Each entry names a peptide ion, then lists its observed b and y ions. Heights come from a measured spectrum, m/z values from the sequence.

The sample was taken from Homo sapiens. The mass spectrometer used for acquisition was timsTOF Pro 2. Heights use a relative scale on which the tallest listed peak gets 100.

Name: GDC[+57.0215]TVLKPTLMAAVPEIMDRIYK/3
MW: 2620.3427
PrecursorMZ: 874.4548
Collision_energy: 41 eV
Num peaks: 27
333.0863 24 b3
434.1340 39 b4
533.2025 28 b5
579.3613 36 y4
582.8077 100 y9^2+
608.8069 54 b11^2+
632.3419 57 y10^2+
644.3254 82 b12^2+
646.2865 39 b6
679.8440 43 b13^2+
694.3882 34 y5
703.3790 37 y12^2+
825.4413 23 y14^2+
871.4342 34 b8
924.4915 55 y16^2+
938.5128 36 y7
1045.0811 49 y18^2+
1085.5659 40 b10
1145.1390 35 y20^2+
1156.5942 44 b21^2+
1164.6082 39 y9
1216.6064 48 b11
1263.6765 33 y10
1334.7137 44 y11
1358.6807 34 b13
1457.7491 28 b14
1536.7913 24 y13

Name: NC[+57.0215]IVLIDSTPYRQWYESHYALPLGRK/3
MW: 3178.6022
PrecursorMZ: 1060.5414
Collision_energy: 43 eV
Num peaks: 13
487.2333 23 b4
570.3722 58 y5
600.3174 41 b5
683.4563 32 y6
754.4934 24 y7
1016.5081 61 b9
1063.5043 100 b17^2+
1082.5580 59 y17^2+
1132.0337 61 b18^2+
1133.0818 6 y18^2+
1249.0839 32 b20^2+
1290.6533 39 y21^2+
1347.1953 52 y22^2+

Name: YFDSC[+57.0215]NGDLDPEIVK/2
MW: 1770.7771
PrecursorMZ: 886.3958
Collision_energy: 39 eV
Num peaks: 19
246.1812 99 y2
311.1390 52 b2
359.2653 45 y3
426.1660 42 b3
513.1980 62 b4
585.3607 69 y5
673.2286 69 b5
700.3876 100 y6
813.4716 66 y7
928.4986 38 y8
959.3199 94 b8
985.5201 45 y9
1072.4041 34 b9
1099.5630 58 y10
1187.4310 69 b10
1259.5936 25 y11
1346.6256 32 y12
1461.6526 6 y13
1526.6104 32 b13

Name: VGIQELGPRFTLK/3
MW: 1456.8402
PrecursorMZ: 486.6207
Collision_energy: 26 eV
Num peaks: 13
398.2398 30 b4
466.2898 44 y8^2+
508.3130 35 y4
530.8111 55 y9^2+
594.8404 32 y10^2+
651.3824 31 y11^2+
664.4141 8 y5
679.8932 100 y12^2+
761.4669 37 y6
818.4883 20 y7
931.5724 33 y8
1060.6150 23 y9
1188.6736 23 y10

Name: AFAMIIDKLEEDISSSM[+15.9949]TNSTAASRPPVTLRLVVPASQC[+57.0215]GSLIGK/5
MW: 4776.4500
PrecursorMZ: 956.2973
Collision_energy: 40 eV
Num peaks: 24
290.1499 83 b3
421.1904 59 b4
430.3024 44 y4
475.2422 91 y9^2+
502.2859 66 b9^2+
534.2745 46 b5
559.2872 97 y11^2+
574.3559 38 y6
631.3285 65 b11^2+
647.3585 57 b6
688.8420 85 b12^2+
734.3865 59 y7
745.3840 61 b13^2+
788.9000 98 b14^2+
862.4451 94 y8
949.4497 38 b17^2+
949.4772 71 y9
999.9736 79 b18^2+
1003.5645 30 b9
1020.5143 54 y10
1056.9950 100 b19^2+
1117.5670 10 y11
1216.6354 47 y12
1376.6766 62 b12

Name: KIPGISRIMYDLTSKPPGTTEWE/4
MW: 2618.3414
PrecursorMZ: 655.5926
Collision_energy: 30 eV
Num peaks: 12
242.1863 34 b2
334.1397 100 y2
463.1823 64 y3
566.2695 37 y10^2+
637.8499 33 b11^2+
694.3920 42 b12^2+
744.9158 36 b13^2+
788.4318 26 b14^2+
916.4047 40 y8
978.0428 38 b18^2+
1131.5317 18 y10
1143.6117 21 b21^2+

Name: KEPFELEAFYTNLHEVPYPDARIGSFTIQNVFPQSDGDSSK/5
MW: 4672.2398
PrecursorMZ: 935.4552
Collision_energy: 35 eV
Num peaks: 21
460.7014 23 y9^2+
493.2253 36 y5
534.2357 53 y10^2+
583.7698 49 y11^2+
608.2522 28 y6
640.7913 59 y12^2+
695.2842 34 y7
704.8206 22 y13^2+
823.3428 38 y8
860.4225 39 b14^2+
873.4352 30 b7
885.4207 39 y16^2+
920.3956 100 y9
924.9438 44 b15^2+
944.4724 39 b8
1067.4640 88 y10
1091.5408 38 b9
1104.5360 28 b18^2+
1166.5323 8 y11
1210.5759 15 b20^2+
1280.5753 28 y12

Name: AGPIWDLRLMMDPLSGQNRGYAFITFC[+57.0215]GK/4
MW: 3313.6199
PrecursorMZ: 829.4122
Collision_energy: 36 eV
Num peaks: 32
226.1186 31 b3
339.2027 38 b4
364.1649 29 y3
455.2507 52 b8^2+
511.2333 60 y4
511.7927 9 b9^2+
525.2820 100 b5
577.3130 50 b10^2+
582.2813 17 y10^2+
612.2810 54 y5
640.3090 28 b6
642.8332 50 b11^2+
700.3467 97 b12^2+
725.3651 52 y6
753.3930 53 b7
781.3826 35 y13^2+
805.4151 31 b14^2+
809.8934 37 y14^2+
848.9311 39 b15^2+
853.4094 48 y15^2+
872.4335 40 y7
909.4941 60 b8
909.9514 15 y16^2+
943.4706 37 y8
958.4778 59 y17^2+
1015.9913 58 y18^2+
1022.5782 26 b9
1081.5115 49 y19^2+
1153.6187 38 b10
1203.5739 60 y21^2+
1399.6860 30 b12
1402.7042 52 b25^2+

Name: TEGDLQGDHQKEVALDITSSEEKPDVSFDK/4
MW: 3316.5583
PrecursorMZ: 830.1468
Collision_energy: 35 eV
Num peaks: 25
231.0975 83 b2
403.1460 52 b4
468.2453 74 y8^2+
516.2300 84 b5
595.3086 66 y5
597.2878 34 y10^2+
640.8039 65 y11^2+
644.2886 56 b6
669.7997 75 b12^2+
684.3199 67 y12^2+
719.3339 63 b13^2+
734.8438 100 y13^2+
754.8524 88 b14^2+
791.3857 82 y14^2+
807.3883 31 y7
811.3945 42 b15^2+
816.3370 33 b8
848.8992 54 y15^2+
905.4413 78 y16^2+
935.4833 35 y8
940.9598 59 y17^2+
1055.0154 63 y19^2+
1193.5685 63 y10
1280.6005 45 y11
1367.6326 24 y12

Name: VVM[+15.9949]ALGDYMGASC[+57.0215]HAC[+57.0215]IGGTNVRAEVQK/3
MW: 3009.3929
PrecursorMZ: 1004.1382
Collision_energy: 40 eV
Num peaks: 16
346.1795 56 b3
417.2166 58 b4
530.3007 60 b5
636.3569 100 y12^2+
702.3491 61 b7
900.4356 100 y16^2+
996.4529 34 b9
1007.9809 84 y19^2+
1073.5011 50 y20^2+
1155.0328 56 y21^2+
1212.5463 85 y22^2+
1241.0570 68 y23^2+
1297.5990 40 y24^2+
1333.1177 92 y25^2+
1406.6354 47 y26^2+
1508.6331 41 b14

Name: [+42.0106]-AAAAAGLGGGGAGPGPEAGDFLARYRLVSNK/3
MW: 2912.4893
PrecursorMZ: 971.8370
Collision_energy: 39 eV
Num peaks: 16
256.1292 77 b3
327.1663 59 b4
398.2034 57 b5
455.2249 100 b6
568.3090 57 b7
805.4441 75 y14^2+
867.4319 36 b12
1059.5582 47 y20^2+
1116.5796 95 y22^2+
1145.0903 67 y23^2+
1173.6011 70 y24^2+
1175.5803 61 b16
1230.1432 56 y25^2+
1258.6538 73 y26^2+
1294.1724 86 y27^2+
1304.6229 65 b17

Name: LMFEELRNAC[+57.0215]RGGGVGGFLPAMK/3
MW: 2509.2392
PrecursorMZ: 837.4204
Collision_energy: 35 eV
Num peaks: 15
278.1533 74 y2
349.1904 75 y3
446.2432 100 y4
710.8448 72 b11^2+
763.3695 46 b6
845.9113 66 b15^2+
919.4706 97 b7
976.4669 62 b18^2+
1033.0089 73 b19^2+
1033.5135 30 b8
1090.5714 42 y12
1104.5507 42 b9
1117.0538 46 b21^2+
1182.5741 45 b22^2+
1264.5813 33 b10

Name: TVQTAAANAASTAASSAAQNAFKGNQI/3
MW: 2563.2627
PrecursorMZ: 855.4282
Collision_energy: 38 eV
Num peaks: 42
260.1605 58 y2
280.1635 39 y5^2+
329.1819 90 b3
374.2034 41 y3
430.2296 52 b4
431.2249 11 y4
501.2668 50 b5
510.2671 67 y9^2+
545.7856 50 y10^2+
559.3198 15 y5
572.3038 36 b6
643.3409 47 b7
668.3362 38 y13^2+
703.8548 67 y14^2+
706.3882 75 y6
739.3734 20 y15^2+
757.3839 87 b8
777.4254 49 y7
828.4210 62 b9
891.4683 79 y8
899.4581 57 b10
904.4503 26 y19^2+
961.4717 41 y20^2+
986.4902 61 b11
996.9903 50 y21^2+
1019.5269 5 y9
1032.5089 28 y22^2+
1067.5298 51 b23^2+
1068.0275 48 y23^2+
1090.5640 18 y10
1096.0405 32 b24^2+
1118.5513 100 y24^2+
1153.0620 31 b25^2+
1158.5750 38 b13
1161.6011 41 y11
1182.5806 32 y25^2+
1229.6121 27 b14
1248.6332 9 y12
1335.6652 12 y13
1406.7023 22 y14
1477.7394 19 y15
1545.7504 17 b18

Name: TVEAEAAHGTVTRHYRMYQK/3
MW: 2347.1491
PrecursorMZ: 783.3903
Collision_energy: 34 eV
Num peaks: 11
530.2457 36 b5
584.2856 30 b12^2+
601.2828 27 b6
672.3199 44 b7
770.3961 80 y12^2+
809.3788 60 b8
874.4441 100 y14^2+
909.9626 83 y15^2+
974.4839 11 y16^2+
1010.0025 92 y17^2+
1074.5238 73 y18^2+